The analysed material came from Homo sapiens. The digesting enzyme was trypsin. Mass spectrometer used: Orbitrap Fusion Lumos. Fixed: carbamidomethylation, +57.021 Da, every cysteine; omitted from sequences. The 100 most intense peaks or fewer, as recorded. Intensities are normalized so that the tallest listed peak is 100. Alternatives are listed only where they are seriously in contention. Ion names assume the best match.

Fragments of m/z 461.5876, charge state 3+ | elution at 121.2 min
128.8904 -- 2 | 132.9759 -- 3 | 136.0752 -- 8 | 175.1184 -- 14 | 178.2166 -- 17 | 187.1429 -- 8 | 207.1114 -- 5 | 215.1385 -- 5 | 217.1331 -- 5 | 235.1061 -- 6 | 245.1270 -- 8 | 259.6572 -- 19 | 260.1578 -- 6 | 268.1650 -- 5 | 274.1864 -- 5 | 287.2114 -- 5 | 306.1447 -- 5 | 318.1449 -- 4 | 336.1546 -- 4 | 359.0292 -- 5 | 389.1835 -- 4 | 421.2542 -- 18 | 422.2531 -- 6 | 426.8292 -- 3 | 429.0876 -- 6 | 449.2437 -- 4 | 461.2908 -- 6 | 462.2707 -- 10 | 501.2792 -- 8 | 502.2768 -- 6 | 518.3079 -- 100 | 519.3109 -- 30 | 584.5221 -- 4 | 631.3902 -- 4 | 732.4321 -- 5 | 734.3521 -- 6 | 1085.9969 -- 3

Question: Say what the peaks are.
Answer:
136.0752,immonium Y
175.1184,y1
187.1429,a2
207.1114,internal AY-CO
215.1385,b2
217.1331,internal PF-CO
235.1061,internal AY
245.1270,internal PF
259.6572,y4(2+)
260.1578,y4(2+) isotope
268.1650,b3-H2O
274.1864,y2
306.1447,internal AYA
318.1449,internal TAY-H2O
336.1546,internal TAY
421.2542,y3
501.2792,y4-NH3
518.3079,y4
519.3109,y4 isotope
631.3902,y5
732.4321,y6
734.3521,b7-H2O

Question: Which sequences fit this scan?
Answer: LTAYAMTIPFVR, 0.99

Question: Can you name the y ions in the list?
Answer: y1, y2, y3, y4, y5 and y6.

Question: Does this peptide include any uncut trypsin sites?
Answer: Count: 0.